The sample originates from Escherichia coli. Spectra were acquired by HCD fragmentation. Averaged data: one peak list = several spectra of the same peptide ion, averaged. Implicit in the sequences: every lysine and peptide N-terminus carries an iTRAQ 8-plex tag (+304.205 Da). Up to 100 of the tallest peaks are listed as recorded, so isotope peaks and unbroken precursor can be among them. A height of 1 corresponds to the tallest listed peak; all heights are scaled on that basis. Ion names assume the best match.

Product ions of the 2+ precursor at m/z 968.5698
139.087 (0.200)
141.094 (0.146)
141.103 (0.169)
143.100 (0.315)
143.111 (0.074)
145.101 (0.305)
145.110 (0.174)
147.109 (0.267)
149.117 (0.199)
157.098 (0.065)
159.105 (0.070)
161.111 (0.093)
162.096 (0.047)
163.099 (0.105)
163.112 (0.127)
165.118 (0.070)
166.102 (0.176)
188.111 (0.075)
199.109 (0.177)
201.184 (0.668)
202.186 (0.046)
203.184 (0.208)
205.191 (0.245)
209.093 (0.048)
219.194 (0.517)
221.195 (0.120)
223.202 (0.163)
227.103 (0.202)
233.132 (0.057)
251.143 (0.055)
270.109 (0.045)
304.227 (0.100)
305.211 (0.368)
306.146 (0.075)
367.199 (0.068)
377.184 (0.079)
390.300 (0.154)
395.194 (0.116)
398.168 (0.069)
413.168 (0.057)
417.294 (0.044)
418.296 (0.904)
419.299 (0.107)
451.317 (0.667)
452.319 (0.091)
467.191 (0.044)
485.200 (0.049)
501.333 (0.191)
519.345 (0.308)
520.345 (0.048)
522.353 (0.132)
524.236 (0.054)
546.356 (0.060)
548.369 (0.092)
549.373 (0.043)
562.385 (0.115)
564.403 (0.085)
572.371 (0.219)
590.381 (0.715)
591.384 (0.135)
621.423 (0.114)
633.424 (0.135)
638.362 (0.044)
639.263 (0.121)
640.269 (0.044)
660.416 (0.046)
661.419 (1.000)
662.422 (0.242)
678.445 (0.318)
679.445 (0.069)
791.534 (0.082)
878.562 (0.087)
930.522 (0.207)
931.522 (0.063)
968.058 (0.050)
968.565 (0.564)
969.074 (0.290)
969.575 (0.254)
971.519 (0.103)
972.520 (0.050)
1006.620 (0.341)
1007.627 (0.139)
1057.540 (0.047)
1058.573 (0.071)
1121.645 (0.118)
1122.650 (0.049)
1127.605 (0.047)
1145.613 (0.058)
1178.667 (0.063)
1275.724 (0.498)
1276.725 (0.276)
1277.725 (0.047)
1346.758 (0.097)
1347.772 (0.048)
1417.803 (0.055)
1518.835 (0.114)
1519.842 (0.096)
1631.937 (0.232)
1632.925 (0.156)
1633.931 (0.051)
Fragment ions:
ion	m/z
int PGN[Deamidated]	270.11
whole tag	305.21
a1	390.30
int PGN[Deamidated]GA	398.17
b1	418.30
b1 13C	419.30
y1	451.32
y1 13C	452.32
int PGN[Deamidated]GAS	485.20
b2-H2O	501.33
b2	519.35
b2 13C	520.35
a3	562.39
y2	564.40
b3-H2O	572.37
b3	590.38
b3 13C	591.38
y3	621.42
a4	633.42
y11^2+	638.36
b4	661.42
b4 13C	662.42
y4	678.45
y4 13C	679.45
y5	791.53
y6	878.56
b7	930.52
b7 13C	931.52
precursor^2+	968.57
precursor^2+ 13C	969.07
precursor^2+ 13C2	969.58
y8	1006.62
y8 13C	1007.63
b9	1058.57
y9	1121.65
y9 13C	1122.65
b10-H2O	1127.61
b10	1145.61
y10	1178.67
y11	1275.72
y11 13C	1276.73
y11 13C2	1277.73
y12	1346.76
y12 13C	1347.77
y13	1417.80
y14	1518.84
y14 13C	1519.84
Interpretation: LTAAPGN[Deamidated]GASIGGLK 99%
Elemental formula: C71[13C]14H146N22[15N]2O26
Cleavages seen: 13 of 14
Protein: Phosphoglucomutase (pgm, P36938)
Location: 482-496
Species: Escherichia coli